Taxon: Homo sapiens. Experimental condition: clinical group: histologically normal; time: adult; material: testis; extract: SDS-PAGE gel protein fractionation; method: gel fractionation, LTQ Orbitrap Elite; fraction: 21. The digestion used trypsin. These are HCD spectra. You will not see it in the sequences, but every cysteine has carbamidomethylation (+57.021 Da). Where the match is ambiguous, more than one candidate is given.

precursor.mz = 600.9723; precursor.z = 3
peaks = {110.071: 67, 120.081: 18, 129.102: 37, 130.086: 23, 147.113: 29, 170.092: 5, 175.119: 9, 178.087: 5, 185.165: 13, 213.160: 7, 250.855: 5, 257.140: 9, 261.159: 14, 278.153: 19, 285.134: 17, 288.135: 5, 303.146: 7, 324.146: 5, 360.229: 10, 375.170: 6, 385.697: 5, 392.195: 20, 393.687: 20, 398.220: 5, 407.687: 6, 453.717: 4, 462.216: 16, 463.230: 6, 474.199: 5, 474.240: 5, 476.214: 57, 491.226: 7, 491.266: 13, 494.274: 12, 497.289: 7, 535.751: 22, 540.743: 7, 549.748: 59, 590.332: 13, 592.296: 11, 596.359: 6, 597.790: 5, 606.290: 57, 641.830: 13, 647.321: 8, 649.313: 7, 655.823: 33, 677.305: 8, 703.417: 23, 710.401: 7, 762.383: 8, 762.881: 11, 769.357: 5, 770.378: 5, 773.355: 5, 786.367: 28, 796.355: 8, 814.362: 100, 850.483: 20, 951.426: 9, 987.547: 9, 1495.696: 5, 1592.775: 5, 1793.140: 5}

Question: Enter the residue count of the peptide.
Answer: It has 13 residues.

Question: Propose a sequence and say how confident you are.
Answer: {"(ac)-YREWHHFLVVNMK": 0.99}

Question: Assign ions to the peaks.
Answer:
b5 814.362
imm H 110.071
b7^2+ 549.748
b8^2+ 606.290
b6^2+ 476.214
y1-18 129.102
b9^2+ 655.823
y1 147.113
a5 786.367
y1-17 130.086
y6 703.417
y3 392.195
y7 850.483
y2 278.153
imm F 120.081
int(HF) 285.134
int(FL) 261.159
int(LV-28) 185.165
y4 491.266
y5 590.332
y8^2+ 494.274
b11^2+ 13C 762.881
int(FLV) 360.229
b6 951.426
y8 987.547
int(HF-28) 257.140
b11^2+ 762.383
b5-18 796.355
b4 677.305
int(LV) 213.160
int(HFLV) 497.289
b7-18^2+ 540.743
b3 491.226
a4 649.313
a3 463.230
y3-17 375.170
b5^2+ 407.687
a1 178.087
int(WH) 324.146
int(HFL) 398.220
y4-17 474.240
b3-17 474.199

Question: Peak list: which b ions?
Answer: b3, b4, b5, b6, b7, b8, b9 and b11.